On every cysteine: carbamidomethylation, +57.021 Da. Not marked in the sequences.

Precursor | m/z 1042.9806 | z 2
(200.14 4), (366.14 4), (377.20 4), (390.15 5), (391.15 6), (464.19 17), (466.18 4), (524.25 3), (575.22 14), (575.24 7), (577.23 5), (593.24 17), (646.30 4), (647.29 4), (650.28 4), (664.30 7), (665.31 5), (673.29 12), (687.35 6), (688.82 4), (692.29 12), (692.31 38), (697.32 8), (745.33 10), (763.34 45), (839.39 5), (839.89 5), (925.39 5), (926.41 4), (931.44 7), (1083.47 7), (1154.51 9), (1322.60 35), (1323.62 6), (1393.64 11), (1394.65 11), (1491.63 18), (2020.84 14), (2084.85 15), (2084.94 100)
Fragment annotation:
377.20,y3
390.15,b3-H2O
464.19,int(FMGQ)
575.22,b5-H2O
593.24,b5
650.28,y6
688.82,y15-NH3++
692.31,b6
697.32,y15++
745.33,b7-H2O
763.34,b7
839.39,y18++
839.89,y18++ iso1
925.39,y9
931.44,b9
1083.47,y11
1154.51,y12
1322.60,y14
1393.64,y15
1394.65,y15 iso1
2084.94,prec
First choice: EFMGQVAPAASASSTASDMAR - 90%
Modified residues: none | Error: +7.8 ppm | Protein match: Penicillin-binding protein (CCNA_02190, A0A0H3CA22) | Residues: 331-351 | Species: Caulobacter vibrioides | Measured neutral mass: 2083.947 Da

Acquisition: This one is from Caulobacter vibrioides NA1000. Recorded for this sample: strain: NA1000; medium: PYE. The peptides come from proteins digested with trypsin. Spectrometer: timsTOF Pro.